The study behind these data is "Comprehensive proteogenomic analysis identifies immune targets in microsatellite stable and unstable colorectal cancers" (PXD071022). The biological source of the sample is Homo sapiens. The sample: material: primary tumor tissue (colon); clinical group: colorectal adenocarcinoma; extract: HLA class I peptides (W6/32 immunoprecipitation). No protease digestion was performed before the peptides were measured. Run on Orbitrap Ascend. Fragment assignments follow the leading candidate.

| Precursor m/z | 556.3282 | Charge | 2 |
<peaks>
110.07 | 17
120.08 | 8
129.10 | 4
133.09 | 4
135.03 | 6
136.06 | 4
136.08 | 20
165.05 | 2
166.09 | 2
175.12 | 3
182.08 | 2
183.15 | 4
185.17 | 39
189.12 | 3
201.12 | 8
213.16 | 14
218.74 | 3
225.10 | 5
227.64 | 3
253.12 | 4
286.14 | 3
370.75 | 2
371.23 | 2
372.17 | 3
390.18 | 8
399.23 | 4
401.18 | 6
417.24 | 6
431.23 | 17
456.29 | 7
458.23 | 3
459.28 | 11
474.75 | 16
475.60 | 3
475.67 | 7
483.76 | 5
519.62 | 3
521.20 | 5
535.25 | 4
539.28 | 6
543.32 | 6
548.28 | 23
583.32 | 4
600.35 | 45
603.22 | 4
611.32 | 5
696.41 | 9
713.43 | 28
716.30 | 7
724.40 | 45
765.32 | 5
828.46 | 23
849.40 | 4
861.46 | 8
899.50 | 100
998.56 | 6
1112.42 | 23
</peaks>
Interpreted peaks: 175.12 y1 | 185.17 a2 | 213.16 b2 | 286.14 internal VAD | 371.23 a4 | 399.23 b4 | 456.29 y4 | 543.32 y5 | 583.32 y6-NH3 | 600.35 y6 | 696.41 y7-NH3 | 713.43 y7 | 828.46 y8 | 899.50 y9 | 998.56 y10
First choice: IVADLGSPLAR (prob. 99%)
Mods: none
Molecular formula: C49H86N14O15
Precursor error: +1.9 ppm
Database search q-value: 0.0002
Protein's organism: Homo sapiens
Measured neutral mass: 1110.642 Da
Probably mixed in: ERDPLLHSF (2+, m/z 557.29): 166.09 y1 | 253.12 y2 | 390.18 y3 | 401.18 b3 | 611.32 b5 | 724.40 b6 | 861.46 b7